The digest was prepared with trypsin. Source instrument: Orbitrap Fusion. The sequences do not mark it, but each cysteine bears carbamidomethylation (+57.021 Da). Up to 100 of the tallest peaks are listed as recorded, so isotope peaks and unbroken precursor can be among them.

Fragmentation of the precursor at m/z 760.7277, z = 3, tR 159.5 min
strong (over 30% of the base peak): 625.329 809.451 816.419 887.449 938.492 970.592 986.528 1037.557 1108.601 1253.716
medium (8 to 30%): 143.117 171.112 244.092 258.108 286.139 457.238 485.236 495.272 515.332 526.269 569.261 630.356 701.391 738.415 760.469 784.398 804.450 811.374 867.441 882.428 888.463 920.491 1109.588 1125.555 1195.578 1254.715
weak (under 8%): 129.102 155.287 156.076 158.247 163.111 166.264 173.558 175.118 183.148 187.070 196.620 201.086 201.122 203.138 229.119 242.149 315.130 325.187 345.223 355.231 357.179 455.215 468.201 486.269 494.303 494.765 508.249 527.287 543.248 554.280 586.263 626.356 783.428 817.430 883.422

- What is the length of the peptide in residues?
  It contains 23 residues.

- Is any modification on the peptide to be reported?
  No.

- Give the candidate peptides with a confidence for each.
  EALPEDLVAADAVVADADAVLGR (prob. 99%)

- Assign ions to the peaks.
  y1: 175.118
y3: 345.223
y5: 515.332
y6: 630.356
y7: 701.391
y8: 816.419
y9: 887.449
y10: 986.528
b2: 201.086
b8: 867.441
b9: 938.492
b12: 1195.578
int(VAA): 242.149
int(AAD): 258.108
int(DAV): 286.139
int(LVAA): 355.231
int(LPED): 455.215
int(PEDLV): 554.280
y8 M+1: 817.430